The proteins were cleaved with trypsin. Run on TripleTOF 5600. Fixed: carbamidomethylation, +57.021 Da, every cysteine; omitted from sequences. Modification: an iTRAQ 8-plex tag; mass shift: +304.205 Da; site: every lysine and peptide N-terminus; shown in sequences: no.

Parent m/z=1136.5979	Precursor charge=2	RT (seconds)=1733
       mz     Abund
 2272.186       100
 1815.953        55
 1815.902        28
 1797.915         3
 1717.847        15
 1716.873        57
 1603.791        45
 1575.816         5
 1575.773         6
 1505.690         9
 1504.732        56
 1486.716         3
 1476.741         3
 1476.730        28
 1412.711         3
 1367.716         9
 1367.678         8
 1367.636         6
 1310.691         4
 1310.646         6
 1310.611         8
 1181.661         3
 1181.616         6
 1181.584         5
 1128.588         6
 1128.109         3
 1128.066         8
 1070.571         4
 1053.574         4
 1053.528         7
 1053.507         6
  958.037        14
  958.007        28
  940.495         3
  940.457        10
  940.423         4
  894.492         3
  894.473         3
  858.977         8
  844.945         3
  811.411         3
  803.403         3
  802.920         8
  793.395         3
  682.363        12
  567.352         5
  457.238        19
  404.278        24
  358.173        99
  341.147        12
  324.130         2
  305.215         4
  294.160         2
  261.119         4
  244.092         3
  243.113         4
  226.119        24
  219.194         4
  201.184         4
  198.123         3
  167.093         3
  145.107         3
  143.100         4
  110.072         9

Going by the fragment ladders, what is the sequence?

Neutral mass 2271.181 Da (precursor m/z 1136.5979, 2+).

y ions: C-terminus first, starting mass water plus a proton (19.018):
y2 261.119: +242.101 = a mass that would fit N + Q
y3 358.173: +97.054 = P
y4 457.238: +99.065 = V
Mass difference, last y ion to MH+: 1814.95 = a gap, left open

b-ion ladder, read starting at the N-terminus, from a single proton (1.007):
b1 404.278: +403.271 = V with the terminal +304.21
b2 567.352: +163.074 = Y
b3 682.363: +115.011 = D
b4 811.411: +129.048 = E
b5 940.457: +129.046 = E
b6 1053.528: +113.071 = L/I
b7 1181.584: +128.056 = Q
b8 1310.646: +129.062 = E
b9 1367.678: +57.032 = G
b10 1504.732: +137.054 = H
b11 1603.791: +99.059 = V
b12 1716.873: +113.082 = L/I
b13 1815.953: +99.080 = V

Reading, N- to C-terminus: VYDEELQEGHVLVVP{242.101} (unresolved stretches are given as masses). Any L could be I.

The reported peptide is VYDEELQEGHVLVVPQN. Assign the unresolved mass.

242.101: QN, 242.102 by calculation
The whole peptide comes to 2271.169 Da, against 2271.181 measured.

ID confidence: 0.99
Annotated peaks:
261.12 y2
358.17 y3
457.24 y4
404.28 b1
567.35 b2
682.36 b3
811.41 b4
940.46 b5
1053.53 b6
1181.58 b7
1310.65 b8
1367.68 b9
1504.73 b10
1603.79 b11
1716.87 b12
1815.95 b13
958.01 b14^2+
1070.57 b16^2+
244.09 y2-NH3
341.15 y3-NH3
793.40 b4-H2O
1486.72 b10-H2O
1797.92 b13-H2O
1476.73 a10
1128.07 prec-NH3^2+
2272.19 prec
198.12 int PQ-CO
226.12 int PQ
324.13 int EGH
110.07 H immonium
305.22 intact tag